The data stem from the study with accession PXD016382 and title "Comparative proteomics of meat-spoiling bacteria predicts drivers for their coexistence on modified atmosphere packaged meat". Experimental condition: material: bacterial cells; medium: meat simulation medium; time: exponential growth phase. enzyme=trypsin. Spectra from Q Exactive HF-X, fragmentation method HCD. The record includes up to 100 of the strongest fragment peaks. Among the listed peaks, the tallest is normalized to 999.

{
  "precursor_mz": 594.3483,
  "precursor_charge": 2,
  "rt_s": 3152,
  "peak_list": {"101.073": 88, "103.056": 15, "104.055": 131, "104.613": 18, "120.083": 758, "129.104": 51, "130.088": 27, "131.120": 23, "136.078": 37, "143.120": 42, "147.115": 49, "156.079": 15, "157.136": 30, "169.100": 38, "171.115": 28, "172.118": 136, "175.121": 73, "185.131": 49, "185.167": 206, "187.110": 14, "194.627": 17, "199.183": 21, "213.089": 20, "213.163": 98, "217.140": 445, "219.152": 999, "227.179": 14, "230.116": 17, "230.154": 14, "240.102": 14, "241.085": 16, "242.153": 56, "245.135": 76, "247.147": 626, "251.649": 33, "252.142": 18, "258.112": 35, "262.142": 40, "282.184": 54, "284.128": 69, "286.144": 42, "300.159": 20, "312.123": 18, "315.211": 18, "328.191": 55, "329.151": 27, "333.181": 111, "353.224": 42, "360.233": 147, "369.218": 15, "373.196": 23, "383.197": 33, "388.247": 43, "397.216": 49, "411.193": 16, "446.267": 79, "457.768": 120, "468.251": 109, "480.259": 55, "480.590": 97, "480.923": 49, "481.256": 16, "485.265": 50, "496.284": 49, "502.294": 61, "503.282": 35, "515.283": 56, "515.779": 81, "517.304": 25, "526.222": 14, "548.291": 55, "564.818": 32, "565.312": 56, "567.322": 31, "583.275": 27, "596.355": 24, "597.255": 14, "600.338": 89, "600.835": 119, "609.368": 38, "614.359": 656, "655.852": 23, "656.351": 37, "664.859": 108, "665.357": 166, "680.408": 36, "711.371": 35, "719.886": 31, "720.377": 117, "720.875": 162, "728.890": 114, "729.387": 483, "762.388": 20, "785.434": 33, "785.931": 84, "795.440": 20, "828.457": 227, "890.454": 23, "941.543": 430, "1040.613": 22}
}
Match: FVLVDPALADK
Posterior probability: 99%
Chemical formula: C56H90N12O16; Calculated mass: 1186.6598 Da; Precursor mass error: +18.7 ppm; Matched intensity: 60%; Residues the ladder does not order: none
Assignments: {"y1+": 147.12, "y2+": 262.14, "y3+": 333.18, "y4+": 446.27, "y5+": 517.30, "y6+": 614.36, "y7+": 729.39, "y8+": 828.46, "y9+": 941.54, "y10+": 1040.61, "b2+": 247.15, "b3+": 360.23, "y1-H2O+": 129.10, "y1-NH3+": 130.09, "y7-H2O+": 711.37, "a2+": 219.15, "int AL-CO": 157.14, "int PA": 169.10, "int AL": 185.13, "int VL-CO": 185.17, "int DP": 213.09, "int VL": 213.16, "int PAL": 282.18, "int DPA": 284.13, "int LAD": 300.16, "int LVD": 328.19, "int PALA": 353.22, "int VDPA": 383.20, "int DPAL": 397.22, "int PALAD": 468.25, "imm(F)": 120.08}